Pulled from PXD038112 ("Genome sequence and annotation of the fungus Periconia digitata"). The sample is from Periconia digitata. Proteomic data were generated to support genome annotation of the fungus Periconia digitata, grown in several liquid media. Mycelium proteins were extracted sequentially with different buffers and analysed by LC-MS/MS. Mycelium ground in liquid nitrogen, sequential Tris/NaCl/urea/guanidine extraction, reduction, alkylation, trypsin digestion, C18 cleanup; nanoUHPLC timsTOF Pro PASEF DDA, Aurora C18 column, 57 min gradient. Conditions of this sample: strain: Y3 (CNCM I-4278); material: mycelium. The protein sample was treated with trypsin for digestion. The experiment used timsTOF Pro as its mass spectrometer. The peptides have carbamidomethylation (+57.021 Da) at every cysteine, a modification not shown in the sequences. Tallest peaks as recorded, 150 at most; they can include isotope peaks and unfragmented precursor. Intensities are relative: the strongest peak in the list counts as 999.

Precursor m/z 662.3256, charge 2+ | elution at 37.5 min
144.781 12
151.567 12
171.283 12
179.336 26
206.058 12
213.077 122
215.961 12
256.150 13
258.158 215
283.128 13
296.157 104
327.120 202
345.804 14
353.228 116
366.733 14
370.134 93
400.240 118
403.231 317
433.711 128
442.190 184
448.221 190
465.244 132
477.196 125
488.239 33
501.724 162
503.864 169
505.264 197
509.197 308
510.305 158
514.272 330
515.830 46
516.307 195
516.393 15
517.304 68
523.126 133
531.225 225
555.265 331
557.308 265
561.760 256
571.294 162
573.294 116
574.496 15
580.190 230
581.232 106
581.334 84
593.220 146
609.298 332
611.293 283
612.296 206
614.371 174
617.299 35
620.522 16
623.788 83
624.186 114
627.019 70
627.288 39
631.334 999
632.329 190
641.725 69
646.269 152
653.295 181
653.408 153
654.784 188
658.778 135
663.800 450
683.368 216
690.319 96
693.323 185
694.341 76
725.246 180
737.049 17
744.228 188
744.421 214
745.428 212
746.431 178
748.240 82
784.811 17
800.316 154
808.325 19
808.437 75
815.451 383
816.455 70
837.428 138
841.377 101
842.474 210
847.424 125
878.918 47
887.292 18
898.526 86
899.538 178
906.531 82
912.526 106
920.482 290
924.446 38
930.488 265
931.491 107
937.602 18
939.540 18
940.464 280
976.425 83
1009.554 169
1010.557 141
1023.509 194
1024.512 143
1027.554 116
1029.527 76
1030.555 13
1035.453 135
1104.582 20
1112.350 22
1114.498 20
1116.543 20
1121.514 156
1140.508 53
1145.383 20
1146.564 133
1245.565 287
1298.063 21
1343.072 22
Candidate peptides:
  [Gln->pyro-Glu]-QANPDALDLLDR (0.99)
Precursor error: -7.5 ppm; Matched intensity: 24%; Source protein: mitogen-activated protein kinase (PDIGIT_LOCUS15601, A0A9W4XS95); Organism: Periconia digitata
Peak assignments: y5+ at 631.334, y7+ at 815.451, y9++ at 514.272, y3+ at 403.231, b5+ at 509.197, y8+ at 930.488, y6+ at 744.421, y9-H2O++ at 505.264, y4+ at 516.307, b7+ at 693.323, y10++ at 571.294, y9+ at 1027.554, y8+ iso1 at 931.491, y7+ iso1 at 816.455